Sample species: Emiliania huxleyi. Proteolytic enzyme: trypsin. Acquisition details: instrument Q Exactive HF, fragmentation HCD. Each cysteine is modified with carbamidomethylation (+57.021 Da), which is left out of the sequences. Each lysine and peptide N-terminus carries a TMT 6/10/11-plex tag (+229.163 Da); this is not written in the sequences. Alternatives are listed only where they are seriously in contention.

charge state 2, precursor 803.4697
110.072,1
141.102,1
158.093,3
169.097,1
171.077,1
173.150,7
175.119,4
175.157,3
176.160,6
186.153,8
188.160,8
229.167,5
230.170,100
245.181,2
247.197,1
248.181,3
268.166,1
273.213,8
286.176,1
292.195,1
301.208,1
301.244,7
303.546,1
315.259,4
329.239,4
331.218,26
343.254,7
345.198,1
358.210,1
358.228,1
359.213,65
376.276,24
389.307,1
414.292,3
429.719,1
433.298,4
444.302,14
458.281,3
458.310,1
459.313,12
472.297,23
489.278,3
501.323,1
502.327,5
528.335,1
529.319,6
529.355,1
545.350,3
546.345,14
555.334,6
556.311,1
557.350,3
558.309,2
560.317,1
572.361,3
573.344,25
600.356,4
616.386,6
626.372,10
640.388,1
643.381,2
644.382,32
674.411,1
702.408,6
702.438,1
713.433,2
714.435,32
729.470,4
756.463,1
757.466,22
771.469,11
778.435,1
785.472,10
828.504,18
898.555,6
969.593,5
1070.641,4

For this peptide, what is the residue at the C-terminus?
Residue: lysine (K).

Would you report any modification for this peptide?
Modified: yes (oxidation on M10).

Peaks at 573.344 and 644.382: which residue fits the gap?
The distance between the peaks is 71.038, which fits the residue mass of alanine (A), 71.037.

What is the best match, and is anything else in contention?
EITALAPASM(ox)K
Confidence: 99%

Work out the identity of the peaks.
y1 376.276, y5 778.435, b1 359.213, b2 472.297, b3 573.344, b4 644.382, b5 757.466, b6 828.504, y2-CH4SO 459.313, y3-CH4SO 546.345, y5-CH4SO 714.435, y6-CH4SO 785.472, y7-CH4SO 898.555, y8-CH4SO 969.593, y9-CH4SO 1070.641, b3-H2O 555.334, b4-H2O 626.372, a1 331.218, a2 444.302, a3 545.350, a4 616.386, a5 729.470, precursor-CH4SO++ 771.469, int(AP-CO) 141.102, int(AP) 169.097, int(ITA-H2O) 268.166, int(ITA) 286.176, whole tag 230.170

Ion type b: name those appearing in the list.
b1, b2, b3, b4, b5 and b6.

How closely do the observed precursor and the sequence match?
The theoretical value, m/z 803.4679, yields a relative error of +2.2 ppm.

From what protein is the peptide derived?
Actin/actin-like protein alternative (ACT-1, R1FBF9), residues 317 to 327 (shared; other genes: 8).

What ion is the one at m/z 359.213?
The peak at m/z 359.213 belongs to b1, i.e. the first residue (E), charge 1+.